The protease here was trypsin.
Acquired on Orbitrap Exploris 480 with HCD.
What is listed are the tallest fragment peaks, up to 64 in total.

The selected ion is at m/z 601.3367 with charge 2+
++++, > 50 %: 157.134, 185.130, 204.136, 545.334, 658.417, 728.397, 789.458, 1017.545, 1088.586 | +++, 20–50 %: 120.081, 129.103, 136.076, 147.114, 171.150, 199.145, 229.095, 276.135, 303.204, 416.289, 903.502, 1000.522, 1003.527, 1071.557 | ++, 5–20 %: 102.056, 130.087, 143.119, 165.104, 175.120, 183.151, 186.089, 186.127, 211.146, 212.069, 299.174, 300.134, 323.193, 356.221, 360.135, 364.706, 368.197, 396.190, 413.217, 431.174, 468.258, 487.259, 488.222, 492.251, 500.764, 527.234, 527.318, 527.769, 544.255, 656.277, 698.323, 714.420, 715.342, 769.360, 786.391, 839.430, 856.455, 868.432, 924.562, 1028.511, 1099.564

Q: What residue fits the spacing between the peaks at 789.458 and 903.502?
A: The separation is 114.044, consistent with asparagine (N) at residue mass 114.043.

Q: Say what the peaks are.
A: 147.11 [y1 +K]; 204.14 [y2 +G]; 303.20 [y3 +V]; 416.29 [y4 +L]; 545.33 [y5 +E]; 658.42 [y6 +L]; 789.46 [y7 +M]; 903.50 [y8 +N]; 1017.55 [y9 +N]; 1088.59 [y10 +A]; 185.13 [b2 +IA]; 299.17 [b3 +N]; 413.22 [b4 +N]; 544.26 [b5 +M]; 786.39 [b7 +LE]; 129.10 [y1-H2O]; 130.09 [y1-NH3]; 186.13 [y2-H2O]; 527.32 [y5-H2O]; 1000.52 [y9-NH3]; 500.76 [y9-NH3++]; 1071.56 [y10-NH3]; 396.19 [b4-NH3]; 527.23 [b5-NH3]; 769.36 [b7-NH3]; 157.13 [a2]; 186.09 [internal AN]; 229.10 [internal NN]; 300.13 [internal ANN]; 356.22 [internal LEL]; 360.14 [internal NNM]; 431.17 [internal ANNM]; 487.26 [internal MLEL]; 488.22 [internal NMLE]; 102.06 [immonium E]

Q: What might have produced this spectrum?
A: IANNMLELVGK
Confidence: very strong, 99%

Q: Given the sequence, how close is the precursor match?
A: By calculation the m/z is 601.3341, which means an error of +4.3 ppm.

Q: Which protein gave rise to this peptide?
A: Cysteine synthase (cysK, A0A4P6HJ67, Solidesulfovibrio carbinolicus), residues 3 to 13.